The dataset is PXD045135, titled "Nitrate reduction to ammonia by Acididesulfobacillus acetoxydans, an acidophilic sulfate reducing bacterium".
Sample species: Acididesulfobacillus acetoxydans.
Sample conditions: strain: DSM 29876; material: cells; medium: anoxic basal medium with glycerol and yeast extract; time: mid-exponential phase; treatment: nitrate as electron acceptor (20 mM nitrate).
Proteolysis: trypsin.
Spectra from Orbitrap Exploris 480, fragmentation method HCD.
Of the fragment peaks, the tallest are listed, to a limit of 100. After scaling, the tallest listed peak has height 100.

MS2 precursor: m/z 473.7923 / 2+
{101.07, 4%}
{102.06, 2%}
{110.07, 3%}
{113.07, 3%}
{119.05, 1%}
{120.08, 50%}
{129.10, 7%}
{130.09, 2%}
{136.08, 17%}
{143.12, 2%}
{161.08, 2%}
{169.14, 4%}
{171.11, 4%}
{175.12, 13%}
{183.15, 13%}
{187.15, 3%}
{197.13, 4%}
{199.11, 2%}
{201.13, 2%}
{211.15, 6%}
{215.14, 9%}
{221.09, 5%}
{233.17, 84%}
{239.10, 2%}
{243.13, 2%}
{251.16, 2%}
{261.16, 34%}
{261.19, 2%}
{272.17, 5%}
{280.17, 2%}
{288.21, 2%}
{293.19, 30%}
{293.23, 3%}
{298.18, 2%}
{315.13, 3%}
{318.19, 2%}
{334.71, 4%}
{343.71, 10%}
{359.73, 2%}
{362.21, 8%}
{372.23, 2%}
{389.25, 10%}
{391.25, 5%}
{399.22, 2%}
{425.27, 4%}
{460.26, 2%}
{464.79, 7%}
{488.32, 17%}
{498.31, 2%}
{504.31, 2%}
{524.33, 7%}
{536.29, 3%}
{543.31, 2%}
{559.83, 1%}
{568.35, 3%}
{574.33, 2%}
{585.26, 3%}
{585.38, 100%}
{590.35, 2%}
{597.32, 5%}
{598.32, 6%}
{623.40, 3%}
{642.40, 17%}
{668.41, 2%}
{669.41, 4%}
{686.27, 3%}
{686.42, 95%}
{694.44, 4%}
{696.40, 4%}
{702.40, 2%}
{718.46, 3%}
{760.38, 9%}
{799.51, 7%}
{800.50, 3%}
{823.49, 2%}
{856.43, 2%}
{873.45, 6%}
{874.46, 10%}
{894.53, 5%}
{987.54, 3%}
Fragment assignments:
mz,ion
175.12,y1
288.21,y2
389.25,y3
488.32,y4
585.38,y5
293.19,y5^2
686.42,y6
343.71,y6^2
799.51,y7
261.16,b2
362.21,b3
372.23,y3-NH3
568.35,y5-NH3
668.41,y6-H2O
334.71,y6-H2O^2
391.25,y7-H2O^2
233.17,a2
464.79,prec-H2O^2
169.14,internal PV-CO
171.11,internal TP-CO
187.15,internal IT-CO
197.13,internal PV
199.11,internal TP
201.13,internal VT
215.14,internal IT
280.17,internal TPV-H2O
298.18,internal TPV
399.22,internal TPVT
120.08,imm. F
Best hit: FITPVTLR - 0.99
Molecular formula: C45H75N11O11
Calculated mass: 945.5648 Da
Error: +5.6 ppm
Bonds covered: 7 of 7
Source protein: Coenzyme A biosynthesis bifunctional protein CoaBC (coaBC, A0A8S0X0Y0)
Residues: 45-52
Protein's organism: Acididesulfobacillus acetoxydans
Order taken from the database: none
Further peaks fit a co-eluting peptide: VGEQIAEAVVLHR (3+, m/z 474.27): y3 425.27, y4 524.33, b6 598.32, y5 623.40, y6 694.44, y7 823.49, y8 894.53